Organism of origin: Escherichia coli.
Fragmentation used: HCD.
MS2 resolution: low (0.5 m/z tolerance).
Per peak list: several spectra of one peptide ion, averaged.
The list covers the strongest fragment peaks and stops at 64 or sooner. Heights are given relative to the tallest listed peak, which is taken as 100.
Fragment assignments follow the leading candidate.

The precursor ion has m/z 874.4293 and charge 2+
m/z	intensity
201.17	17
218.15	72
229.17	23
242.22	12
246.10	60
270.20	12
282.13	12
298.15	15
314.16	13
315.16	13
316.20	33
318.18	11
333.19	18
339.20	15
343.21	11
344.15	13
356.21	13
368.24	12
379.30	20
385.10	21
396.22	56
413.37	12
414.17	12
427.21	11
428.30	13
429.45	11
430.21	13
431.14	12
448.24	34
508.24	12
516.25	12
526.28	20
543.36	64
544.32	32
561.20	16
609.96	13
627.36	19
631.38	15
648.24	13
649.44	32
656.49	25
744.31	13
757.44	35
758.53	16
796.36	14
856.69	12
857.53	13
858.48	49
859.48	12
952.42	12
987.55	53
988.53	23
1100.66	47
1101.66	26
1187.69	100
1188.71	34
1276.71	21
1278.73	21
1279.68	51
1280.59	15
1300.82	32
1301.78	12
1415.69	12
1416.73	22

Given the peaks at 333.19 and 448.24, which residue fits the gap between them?
The match is aspartate (D): gap 115.05, residue mass 115.03.

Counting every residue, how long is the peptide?
Length: 15 residues.

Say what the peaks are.
1187.69 → y10
218.15 → a2
543.36 → b5-H2O
246.10 → b2
987.55 → y8
858.48 → y7
1100.66 → y9
757.44 → y6
1188.71 → y10 13C
448.24 → b4
316.20 → b3-NH3
1300.82 → y11
1101.66 → y9 13C
656.49 → y5
988.53 → y8 13C
229.17 → b2-NH3
333.19 → b3
758.53 → y6 13C
561.20 → b5
631.38 → b6-NH3
430.21 → b4-H2O
315.16 → b3-H2O
648.24 → b6
744.31 → b7-NH3
859.48 → y7 13C
1415.69 → y12
1301.78 → y11 13C

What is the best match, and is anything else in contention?
  NMSDLSLETTL(+6)FNEK (99%)

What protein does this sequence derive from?
L-lactate dehydrogenase (lldD, P33232), residues 54 to 68.

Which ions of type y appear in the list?
y5, y6, y7, y8, y9, y10, y11 and y12.

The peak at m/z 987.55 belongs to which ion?
It is y8 at m/z 987.55: the last 8 residues (ETTLFNEK), charge 1+.

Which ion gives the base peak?
m/z 1187.69: y10, the last 10 residues (SLETTLFNEK), charge 1+.